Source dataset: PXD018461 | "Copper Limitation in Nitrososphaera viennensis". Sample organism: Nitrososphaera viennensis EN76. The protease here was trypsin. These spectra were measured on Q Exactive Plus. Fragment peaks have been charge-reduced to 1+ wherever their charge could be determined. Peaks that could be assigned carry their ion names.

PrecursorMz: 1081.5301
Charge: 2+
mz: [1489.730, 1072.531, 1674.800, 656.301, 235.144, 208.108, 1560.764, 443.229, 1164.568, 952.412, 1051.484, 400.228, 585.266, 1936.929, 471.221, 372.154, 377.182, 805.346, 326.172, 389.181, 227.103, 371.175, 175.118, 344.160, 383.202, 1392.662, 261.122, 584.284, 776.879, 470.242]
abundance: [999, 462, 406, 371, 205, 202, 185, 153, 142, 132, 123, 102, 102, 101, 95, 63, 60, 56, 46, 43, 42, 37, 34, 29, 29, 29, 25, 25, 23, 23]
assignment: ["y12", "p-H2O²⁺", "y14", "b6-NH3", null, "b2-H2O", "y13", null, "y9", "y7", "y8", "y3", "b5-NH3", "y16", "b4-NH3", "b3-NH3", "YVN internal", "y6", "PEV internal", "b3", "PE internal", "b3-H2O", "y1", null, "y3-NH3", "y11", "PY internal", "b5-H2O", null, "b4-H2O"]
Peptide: QPYVNAPEVLVFC(cam)MNPQR (99%)
Molecular formula: C96H148N26O27S2; Calculated mass: 2161.0449 Da; Precursor mass error: +0.4 ppm; Backbone bonds with an ion: 12 of 17; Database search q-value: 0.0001; Protein: Nitroreductase-like protein (NVIE_000110, A0A060HEY4); Residues: 107-124; Measured neutral mass: 2161.046 Da; Residues whose order the peaks leave open: Q1-P2, E8-V9, C13-N15, P16-Q17